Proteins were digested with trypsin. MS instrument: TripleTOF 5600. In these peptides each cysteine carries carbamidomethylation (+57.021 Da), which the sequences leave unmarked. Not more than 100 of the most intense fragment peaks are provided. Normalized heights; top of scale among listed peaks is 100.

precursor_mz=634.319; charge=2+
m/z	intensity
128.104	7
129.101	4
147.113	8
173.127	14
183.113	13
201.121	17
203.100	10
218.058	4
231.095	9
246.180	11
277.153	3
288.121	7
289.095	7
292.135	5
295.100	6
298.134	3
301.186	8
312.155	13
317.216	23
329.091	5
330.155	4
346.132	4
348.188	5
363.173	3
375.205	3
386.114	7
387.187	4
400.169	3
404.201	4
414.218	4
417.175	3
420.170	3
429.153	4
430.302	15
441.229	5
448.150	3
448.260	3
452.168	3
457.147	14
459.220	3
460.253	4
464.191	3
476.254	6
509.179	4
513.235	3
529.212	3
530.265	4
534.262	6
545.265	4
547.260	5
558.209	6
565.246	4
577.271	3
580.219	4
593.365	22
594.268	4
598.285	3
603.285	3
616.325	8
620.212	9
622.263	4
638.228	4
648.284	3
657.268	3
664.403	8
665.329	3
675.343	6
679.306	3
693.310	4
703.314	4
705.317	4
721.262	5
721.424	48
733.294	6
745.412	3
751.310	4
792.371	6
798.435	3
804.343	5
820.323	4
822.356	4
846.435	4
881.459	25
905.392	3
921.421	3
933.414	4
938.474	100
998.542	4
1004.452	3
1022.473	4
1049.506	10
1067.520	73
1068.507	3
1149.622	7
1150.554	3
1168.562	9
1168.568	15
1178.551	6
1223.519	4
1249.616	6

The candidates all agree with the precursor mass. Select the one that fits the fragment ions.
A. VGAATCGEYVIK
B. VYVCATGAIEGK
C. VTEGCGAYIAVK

C (VTEGCGAYIAVK). Series b and y, matched ions: 2 for A, 2 for B and 15 for C.

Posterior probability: 0.99
Peak labels: 147.113 is y1; 246.180 is y2; 317.216 is y3; 430.302 is y4; 593.365 is y5; 664.403 is y6; 721.424 is y7; 881.459 is y8; 441.229 is y8(2+); 938.474 is y9; 1067.520 is y10; 534.262 is y10(2+); 1168.568 is y11; 201.121 is b2; 387.187 is b4; 129.101 is y1-18; 1049.506 is y10-18; 1150.554 is y11-18; 183.113 is b2-18; 312.155 is b3-18; 529.212 is b5-18; 657.268 is b7-18; 820.323 is b8-18; 933.414 is b9-18; 1004.452 is b10-18; 173.127 is a2; 218.058 is int(GC); 231.095 is int(TE); 277.153 is int(YI); 288.121 is int(TEG); 289.095 is int(CGA); 448.150 is int(TEGC)